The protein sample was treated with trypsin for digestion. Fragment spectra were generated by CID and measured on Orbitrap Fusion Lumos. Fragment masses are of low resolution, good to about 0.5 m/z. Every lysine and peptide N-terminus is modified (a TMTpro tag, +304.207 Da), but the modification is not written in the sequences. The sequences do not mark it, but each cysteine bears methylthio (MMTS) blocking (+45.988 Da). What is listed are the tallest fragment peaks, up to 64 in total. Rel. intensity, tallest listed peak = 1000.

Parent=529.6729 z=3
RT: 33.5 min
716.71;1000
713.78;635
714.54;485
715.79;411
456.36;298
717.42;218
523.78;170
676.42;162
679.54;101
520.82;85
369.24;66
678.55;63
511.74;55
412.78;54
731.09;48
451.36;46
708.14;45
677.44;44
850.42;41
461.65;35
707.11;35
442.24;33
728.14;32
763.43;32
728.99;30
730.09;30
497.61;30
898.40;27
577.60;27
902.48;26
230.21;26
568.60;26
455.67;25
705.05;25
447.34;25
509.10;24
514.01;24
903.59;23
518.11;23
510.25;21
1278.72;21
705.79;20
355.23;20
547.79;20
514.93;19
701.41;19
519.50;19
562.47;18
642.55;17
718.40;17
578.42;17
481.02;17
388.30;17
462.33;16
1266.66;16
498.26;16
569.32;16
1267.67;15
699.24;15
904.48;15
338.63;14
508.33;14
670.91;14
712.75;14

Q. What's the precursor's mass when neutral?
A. Take the m/z, subtract 1.00728, multiply what remains by 3, and you get 1585.997 Da.

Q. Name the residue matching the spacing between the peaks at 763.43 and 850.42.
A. The residue matching the gap of 86.99 is serine (S), residue mass 87.03.

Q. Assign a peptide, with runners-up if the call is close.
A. KSSAGPK - 95%

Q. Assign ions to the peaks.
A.
b1++: 369.24
b2++: 412.78
y1: 451.36
b3++: 456.36
b5++: 520.82
precursor-H2O+++: 523.78
y4: 676.42
y4 isotope: 677.44
y5: 763.43
y6: 850.42

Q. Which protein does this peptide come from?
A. Apoptosis inhibitor 5 (API5, Q9BZZ5), residues 468 to 474.